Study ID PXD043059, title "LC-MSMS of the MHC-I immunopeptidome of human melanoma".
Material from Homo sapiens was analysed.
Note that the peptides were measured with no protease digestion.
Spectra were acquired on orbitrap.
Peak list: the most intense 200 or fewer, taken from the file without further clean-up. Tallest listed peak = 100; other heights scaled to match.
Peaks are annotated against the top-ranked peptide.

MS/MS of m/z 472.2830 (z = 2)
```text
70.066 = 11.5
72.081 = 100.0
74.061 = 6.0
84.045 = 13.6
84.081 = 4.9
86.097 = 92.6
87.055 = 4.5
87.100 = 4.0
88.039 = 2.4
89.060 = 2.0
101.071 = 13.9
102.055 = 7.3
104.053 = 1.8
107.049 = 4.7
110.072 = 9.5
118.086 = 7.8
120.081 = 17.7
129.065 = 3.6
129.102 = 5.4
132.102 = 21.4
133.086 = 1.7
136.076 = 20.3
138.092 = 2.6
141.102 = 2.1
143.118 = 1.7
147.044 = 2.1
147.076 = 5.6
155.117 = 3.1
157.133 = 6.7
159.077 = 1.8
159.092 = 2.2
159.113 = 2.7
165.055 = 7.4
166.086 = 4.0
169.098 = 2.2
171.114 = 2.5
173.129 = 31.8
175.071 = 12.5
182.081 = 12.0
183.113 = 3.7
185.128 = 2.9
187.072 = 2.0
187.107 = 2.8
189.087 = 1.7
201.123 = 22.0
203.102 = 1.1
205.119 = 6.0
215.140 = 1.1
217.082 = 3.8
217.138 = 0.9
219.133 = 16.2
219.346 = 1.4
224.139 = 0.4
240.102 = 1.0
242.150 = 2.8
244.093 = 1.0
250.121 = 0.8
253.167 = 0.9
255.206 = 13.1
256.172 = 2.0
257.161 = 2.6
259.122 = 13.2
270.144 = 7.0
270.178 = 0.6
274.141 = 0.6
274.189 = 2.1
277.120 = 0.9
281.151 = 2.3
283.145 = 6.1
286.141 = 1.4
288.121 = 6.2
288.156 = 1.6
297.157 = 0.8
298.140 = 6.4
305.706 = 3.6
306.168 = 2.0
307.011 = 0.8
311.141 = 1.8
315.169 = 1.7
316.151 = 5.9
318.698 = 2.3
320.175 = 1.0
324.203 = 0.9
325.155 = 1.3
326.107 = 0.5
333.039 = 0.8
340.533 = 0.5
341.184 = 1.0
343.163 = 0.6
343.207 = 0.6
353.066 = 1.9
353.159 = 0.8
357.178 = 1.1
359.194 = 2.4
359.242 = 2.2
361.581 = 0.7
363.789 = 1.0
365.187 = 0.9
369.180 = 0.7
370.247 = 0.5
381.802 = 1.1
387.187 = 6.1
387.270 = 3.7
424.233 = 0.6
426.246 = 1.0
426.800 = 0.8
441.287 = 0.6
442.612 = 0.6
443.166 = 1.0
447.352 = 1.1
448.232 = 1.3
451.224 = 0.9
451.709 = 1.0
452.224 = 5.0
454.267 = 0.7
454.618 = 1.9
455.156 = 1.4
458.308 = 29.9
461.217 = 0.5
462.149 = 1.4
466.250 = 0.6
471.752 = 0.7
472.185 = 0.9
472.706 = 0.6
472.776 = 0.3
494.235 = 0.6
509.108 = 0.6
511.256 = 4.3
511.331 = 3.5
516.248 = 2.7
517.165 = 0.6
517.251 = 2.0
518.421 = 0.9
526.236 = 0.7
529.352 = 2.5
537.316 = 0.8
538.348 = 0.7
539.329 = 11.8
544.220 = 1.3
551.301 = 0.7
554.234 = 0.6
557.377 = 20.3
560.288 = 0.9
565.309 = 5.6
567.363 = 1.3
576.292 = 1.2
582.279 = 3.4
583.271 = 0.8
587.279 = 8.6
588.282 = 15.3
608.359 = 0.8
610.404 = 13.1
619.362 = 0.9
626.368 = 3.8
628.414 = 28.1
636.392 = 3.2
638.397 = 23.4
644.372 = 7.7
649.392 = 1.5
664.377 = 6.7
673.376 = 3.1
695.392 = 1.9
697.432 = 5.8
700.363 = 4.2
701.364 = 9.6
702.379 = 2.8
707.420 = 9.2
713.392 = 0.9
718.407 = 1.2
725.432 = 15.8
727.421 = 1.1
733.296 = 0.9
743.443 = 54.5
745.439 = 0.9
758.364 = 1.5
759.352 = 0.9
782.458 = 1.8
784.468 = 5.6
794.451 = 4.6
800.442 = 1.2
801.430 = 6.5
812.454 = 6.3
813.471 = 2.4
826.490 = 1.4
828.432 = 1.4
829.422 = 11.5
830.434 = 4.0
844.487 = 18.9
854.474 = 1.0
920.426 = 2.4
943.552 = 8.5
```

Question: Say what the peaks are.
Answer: immonium V = 72.08 | immonium L/I = 86.10 | y(7) = 743.44 | a(2) = 173.13 | y(4) = 458.31 | y(6) = 628.41 | b(2) = 201.12 | y(5) = 557.38 | y(8) = 844.49 | y(7)-H2O = 725.43 | parent = 943.55 | y(1) = 118.09 | AL-CO internal = 157.13 | b(3)-H2O = 298.14 | TDA internal = 288.12 | b(4) = 387.19 | immonium T = 74.06 | b(3) = 316.15 | immonium L/I 13C = 87.10 | TD internal = 217.08 | b(2)-H2O = 183.11 | y(3) = 387.27 | AL internal = 185.13 | AVA internal = 242.15 | y(2)-NH3 = 257.16 | AV internal = 171.11 | a(4) = 359.19 | immonium D = 88.04 | y(2) = 274.19 | DA internal = 187.07 | DA-CO internal = 159.08 | TD-CO internal = 189.09 | AV-CO internal = 143.12 | a(3) = 288.16 | DAV internal = 286.14 | DAVA internal = 357.18 | b(4)-H2O = 369.18 | y(4)-NH3 = 441.29 | y(3)-NH3 = 370.25

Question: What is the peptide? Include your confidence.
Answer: VTDAVALRV
Confidence: very high
Other contenders: none

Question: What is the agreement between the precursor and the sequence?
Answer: Error in ppm: +1.7 (calculated m/z 472.2822).

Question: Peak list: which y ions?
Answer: y1, y2, y3, y4, y5, y6, y7 and y8.

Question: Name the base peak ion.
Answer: Ion immonium V is the peak at m/z 72.081: the immonium ion of valine.

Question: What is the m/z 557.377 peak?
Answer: For m/z 557.377, the assignment is y(5): the last 5 residues (VALRV), charge 1+.